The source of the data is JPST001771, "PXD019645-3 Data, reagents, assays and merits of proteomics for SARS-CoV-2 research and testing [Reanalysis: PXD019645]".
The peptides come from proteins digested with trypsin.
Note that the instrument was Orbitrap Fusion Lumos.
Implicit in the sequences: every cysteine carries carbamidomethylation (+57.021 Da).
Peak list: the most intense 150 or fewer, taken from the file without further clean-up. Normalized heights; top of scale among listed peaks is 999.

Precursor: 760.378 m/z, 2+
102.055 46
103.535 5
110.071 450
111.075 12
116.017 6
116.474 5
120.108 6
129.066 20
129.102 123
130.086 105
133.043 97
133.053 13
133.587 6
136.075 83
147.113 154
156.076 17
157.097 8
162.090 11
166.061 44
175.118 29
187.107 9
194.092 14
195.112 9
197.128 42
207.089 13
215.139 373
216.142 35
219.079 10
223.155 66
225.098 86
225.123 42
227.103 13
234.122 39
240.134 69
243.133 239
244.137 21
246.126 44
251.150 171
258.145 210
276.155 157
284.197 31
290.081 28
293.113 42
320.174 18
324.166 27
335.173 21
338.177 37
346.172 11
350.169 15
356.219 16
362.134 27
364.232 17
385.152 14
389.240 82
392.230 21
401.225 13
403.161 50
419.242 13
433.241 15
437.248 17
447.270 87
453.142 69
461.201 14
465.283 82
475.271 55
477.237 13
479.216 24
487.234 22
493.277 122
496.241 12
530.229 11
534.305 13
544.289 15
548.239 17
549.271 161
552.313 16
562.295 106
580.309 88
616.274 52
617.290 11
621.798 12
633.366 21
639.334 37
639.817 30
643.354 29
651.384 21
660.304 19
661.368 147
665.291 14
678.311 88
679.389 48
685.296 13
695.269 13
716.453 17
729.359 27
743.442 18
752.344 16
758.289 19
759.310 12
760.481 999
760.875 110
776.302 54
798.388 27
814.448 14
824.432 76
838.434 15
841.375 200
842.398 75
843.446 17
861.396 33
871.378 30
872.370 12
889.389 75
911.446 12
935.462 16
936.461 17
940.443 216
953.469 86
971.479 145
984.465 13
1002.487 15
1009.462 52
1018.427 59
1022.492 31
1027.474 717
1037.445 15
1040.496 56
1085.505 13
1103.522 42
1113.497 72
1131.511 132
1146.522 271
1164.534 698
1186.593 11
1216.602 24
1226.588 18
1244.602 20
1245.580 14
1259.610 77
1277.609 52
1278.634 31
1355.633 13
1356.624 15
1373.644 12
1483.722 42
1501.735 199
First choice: EILHSVYECIEK
Chance of being right: 99%
Close rivals: -
Chemical formula: C67H106N16O22S; Share of listed intensity explained: 67%; Cleavages seen: 10 of 11; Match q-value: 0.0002; Neutral mass: 1518.741 Da; Residues the ladder does not order: E1-I2
Annotation: a1 = 102.055, H immonium = 110.071, H immonium M+1 = 111.075, y1-H2O = 129.102, y1-NH3 = 130.086, C(cam) immonium = 133.043, Y immonium = 136.075, y1 = 147.113, internal-SV = 187.107, internal-HS-H2O = 207.089, a2 = 215.139, a2 M+1 = 216.142, internal-LH-CO = 223.155, internal-HS = 225.098, b2-H2O = 225.123, b2 = 243.133, b2 M+1 = 244.137, internal-LH = 251.150, y2-H2O = 258.145, y2 = 276.155, internal-EC = 290.081, internal-YE = 293.113, internal-HSV = 324.166, internal-SVY = 350.169, b3 = 356.219, internal-ILH = 364.232, internal-ECI-H2O = 385.152, y3 = 389.240, internal-ECI = 403.161, internal-LHSV = 437.248, internal-YEC = 453.142, a4 = 465.283, b4-H2O = 475.271, b8-H2O++ = 477.237, internal-SVYE = 479.216, b4 = 493.277, y4 = 549.271, a5 = 552.313, b5-H2O = 562.295, b5 = 580.309, y5-H2O = 660.304, b6-H2O = 661.368, y5 = 678.311, b7-H2O = 824.432, y6 = 841.375, y7 = 940.443, b8-H2O = 953.469, b8 = 971.479, y8-H2O = 1009.462, y8 = 1027.474, a9 = 1103.522, b9-H2O = 1113.497, b9 = 1131.511, y9-H2O = 1146.522, y9 = 1164.534, a10 = 1216.602, b10-H2O = 1226.588, b10 = 1244.602, y10-H2O = 1259.610, y10 = 1277.609, b11-H2O = 1355.633, b11 = 1373.644